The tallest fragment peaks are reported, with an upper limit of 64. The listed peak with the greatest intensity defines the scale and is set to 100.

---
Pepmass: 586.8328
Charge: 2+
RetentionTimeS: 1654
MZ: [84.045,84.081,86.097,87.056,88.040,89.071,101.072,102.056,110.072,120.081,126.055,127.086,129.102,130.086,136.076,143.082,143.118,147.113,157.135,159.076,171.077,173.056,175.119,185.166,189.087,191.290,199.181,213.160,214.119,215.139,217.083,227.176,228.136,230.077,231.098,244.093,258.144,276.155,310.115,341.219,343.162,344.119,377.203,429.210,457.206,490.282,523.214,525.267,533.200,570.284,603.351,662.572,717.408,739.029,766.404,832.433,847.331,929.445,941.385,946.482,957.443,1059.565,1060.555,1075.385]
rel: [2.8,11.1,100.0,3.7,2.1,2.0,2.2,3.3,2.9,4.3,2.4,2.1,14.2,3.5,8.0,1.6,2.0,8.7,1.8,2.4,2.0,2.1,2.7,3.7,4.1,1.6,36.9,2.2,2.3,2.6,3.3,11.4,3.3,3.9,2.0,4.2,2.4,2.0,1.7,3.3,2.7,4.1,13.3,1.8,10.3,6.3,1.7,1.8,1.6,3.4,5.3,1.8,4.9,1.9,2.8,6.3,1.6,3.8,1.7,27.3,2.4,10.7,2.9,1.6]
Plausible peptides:
* ILNDNLITEK (99%)
Mods: none | Calculated mass: 1171.6449 Da | Precursor mass error: +5.3 ppm | From protein: ABC transporter, substrate-binding protein, family 3 (ANACAC_00134, B0M9G6) | Organism: Anaerostipes caccae | Neutral mass: 1171.651 Da | Residues the ladder does not order: none
Peak annotations: imm E-H2O 84.045, imm K-NH3 84.081, imm L/I 86.097, imm N 87.056, imm D 88.040, imm E 102.056, y1-H2O+ 129.102, y1-NH3+ 130.086, y1+ 147.113, a2+ 199.181, int IT 215.139, b2+ 227.176, int LN 228.136, int ND 230.077, int TE 231.098, y2-H2O+ 258.144, y2+ 276.155, b3+ 341.219, int LND 343.162, int NDN 344.119, y3+ 377.203, int LNDN 457.206, y4+ 490.282, b5+ 570.284, y6+ 717.408, y7+ 832.433, y8-NH3+ 929.445, y8+ 946.482, y9+ 1059.565

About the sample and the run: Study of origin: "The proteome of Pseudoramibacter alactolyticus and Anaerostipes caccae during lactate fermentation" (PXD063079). Organisms in this study: Anaerostipes caccae and Pseudoramibacter alactolyticus. Sample conditions: material: cells; time: mid-exponential phase. Proteins were subjected to digestion with trypsin. Spectra were recorded on Q Exactive using HCD fragmentation.